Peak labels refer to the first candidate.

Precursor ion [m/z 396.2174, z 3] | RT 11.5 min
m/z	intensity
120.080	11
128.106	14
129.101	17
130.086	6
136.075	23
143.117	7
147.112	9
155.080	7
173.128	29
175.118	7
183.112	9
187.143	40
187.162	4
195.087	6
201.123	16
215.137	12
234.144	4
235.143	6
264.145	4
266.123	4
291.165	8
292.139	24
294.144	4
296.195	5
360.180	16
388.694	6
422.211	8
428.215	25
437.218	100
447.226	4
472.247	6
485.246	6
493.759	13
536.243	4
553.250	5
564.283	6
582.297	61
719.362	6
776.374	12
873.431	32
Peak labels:
437.218	y(9)++
582.297	y(6)
187.143	internal-TL-CO
873.431	y(9)
173.128	a(2)
428.215	y(9)-H2O++
292.139	internal-PGH
129.101	y(1)-H2O
201.123	b(2)
360.180	y(7)++
493.759	y(10)++
215.137	internal-TL
776.374	y(8)
183.112	b(2)-H2O
147.112	y(1)
291.165	y(3)
155.080	internal-PG
564.283	y(6)-H2O
195.087	internal-GH
388.694	y(8)++
719.362	y(7)
130.086	y(1)-NH3
485.246	y(5)
296.195	b(3)-H2O
234.144	y(2)
Ranked matches:
#1 VTLPGHPGHGSK: 99%
Backbone bonds with an ion: 9 of 11 | Source protein: N-acyl-aliphatic-L-amino acid amidohydrolase (C06A6.4, Q5WRS4)

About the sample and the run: Species of origin: Caenorhabditis elegans. Experimental condition: material: embryos; treatment: heat stress (26 °C); extract: GFP-Trap immunoprecipitation. Protein cleavage by trypsin. Fragmentation was carried out by HCD, with Orbitrap Exploris 480 as the instrument.